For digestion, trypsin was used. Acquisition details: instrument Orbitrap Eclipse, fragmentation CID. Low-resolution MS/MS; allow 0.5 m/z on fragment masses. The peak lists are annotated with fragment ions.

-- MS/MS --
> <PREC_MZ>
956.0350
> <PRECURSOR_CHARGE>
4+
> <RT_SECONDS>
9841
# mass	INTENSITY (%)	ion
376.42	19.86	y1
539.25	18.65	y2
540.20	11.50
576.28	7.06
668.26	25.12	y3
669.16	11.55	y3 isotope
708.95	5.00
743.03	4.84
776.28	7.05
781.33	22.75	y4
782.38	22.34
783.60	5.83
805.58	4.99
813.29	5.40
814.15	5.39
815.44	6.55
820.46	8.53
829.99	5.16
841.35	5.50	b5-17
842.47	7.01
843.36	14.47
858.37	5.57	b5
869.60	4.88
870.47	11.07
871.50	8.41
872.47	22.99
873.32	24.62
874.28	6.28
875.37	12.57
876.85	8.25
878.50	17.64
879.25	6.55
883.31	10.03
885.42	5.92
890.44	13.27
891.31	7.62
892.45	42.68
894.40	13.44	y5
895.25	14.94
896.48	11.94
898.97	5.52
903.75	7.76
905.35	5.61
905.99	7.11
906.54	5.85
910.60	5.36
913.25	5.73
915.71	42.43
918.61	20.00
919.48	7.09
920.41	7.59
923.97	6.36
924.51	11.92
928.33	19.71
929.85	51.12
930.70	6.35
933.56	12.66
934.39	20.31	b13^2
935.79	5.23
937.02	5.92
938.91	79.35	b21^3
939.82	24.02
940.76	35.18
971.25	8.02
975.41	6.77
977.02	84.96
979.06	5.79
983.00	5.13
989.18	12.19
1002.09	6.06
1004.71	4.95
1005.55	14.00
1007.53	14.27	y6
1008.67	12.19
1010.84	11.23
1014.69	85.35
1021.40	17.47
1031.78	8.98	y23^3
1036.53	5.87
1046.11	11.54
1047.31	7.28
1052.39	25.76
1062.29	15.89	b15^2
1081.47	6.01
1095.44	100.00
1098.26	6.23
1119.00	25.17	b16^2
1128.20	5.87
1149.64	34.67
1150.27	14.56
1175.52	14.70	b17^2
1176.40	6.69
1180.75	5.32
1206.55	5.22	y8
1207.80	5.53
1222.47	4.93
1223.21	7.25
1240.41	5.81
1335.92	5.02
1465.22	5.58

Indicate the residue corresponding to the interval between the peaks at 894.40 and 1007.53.
They sit 113.13 apart, and that matches leucine or isoleucine (L/I) (residue mass 113.08).

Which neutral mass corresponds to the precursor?
Using (m/z − 1.00728) × 4, the mass is 3820.111 Da.

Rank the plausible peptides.
(+229.16)-QLEEEQRQLEILQQQLLHEQALLLEYK(+229.16) (firm)